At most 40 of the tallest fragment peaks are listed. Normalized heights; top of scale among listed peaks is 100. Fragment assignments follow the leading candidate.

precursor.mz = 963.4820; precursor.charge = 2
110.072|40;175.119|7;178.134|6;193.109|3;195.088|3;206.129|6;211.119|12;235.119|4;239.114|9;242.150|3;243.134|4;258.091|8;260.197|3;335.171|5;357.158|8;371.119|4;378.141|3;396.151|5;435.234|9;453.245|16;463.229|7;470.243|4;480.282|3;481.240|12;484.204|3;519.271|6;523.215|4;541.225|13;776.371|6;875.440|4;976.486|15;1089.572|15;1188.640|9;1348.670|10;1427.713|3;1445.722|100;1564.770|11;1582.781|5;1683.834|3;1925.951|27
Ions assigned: {"y1": 175.119, "y5": 519.271, "y7": 776.371, "y8": 875.440, "y9": 976.486, "y10": 1089.572, "y11": 1188.640, "y12": 1348.670, "y13": 1445.722, "y14": 1582.781, "y15": 1683.834, "b2": 243.134, "b4": 481.240, "y13-H2O": 1427.713, "y14-H2O": 1564.770, "b4-H2O": 463.229, "a4": 453.245, "p": 1925.951, "int. TH-CO": 211.119, "int. HP": 235.119, "int. TH": 239.114, "int. PC[+57.0215]": 258.091, "int. PC[+57.0215]V": 357.158, "int. PC[+57.0215]VI": 470.243, "immonium H": 110.072}
Suggested sequence: LETHPC[+57.0215]VITVQEMAAAR - very strong, 99%
Mods: carbamidomethylation on C6
Molecular formula: C81H136N24O26S2
Bonds covered: 11 of 16

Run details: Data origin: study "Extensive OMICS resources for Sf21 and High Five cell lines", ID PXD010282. Species listed for the study: Spodoptera frugiperda and Trichoplusia ni. Experimental condition: strain: Sf21; material: cells; extract: tryptic peptides, high pH reversed-phase prefractionated; method: MaxQuant Andromeda peak list, HCD FTMS. The proteins were cleaved with trypsin. Fragment m/z values are singly charged equivalents where a charge could be assigned, and as recorded otherwise.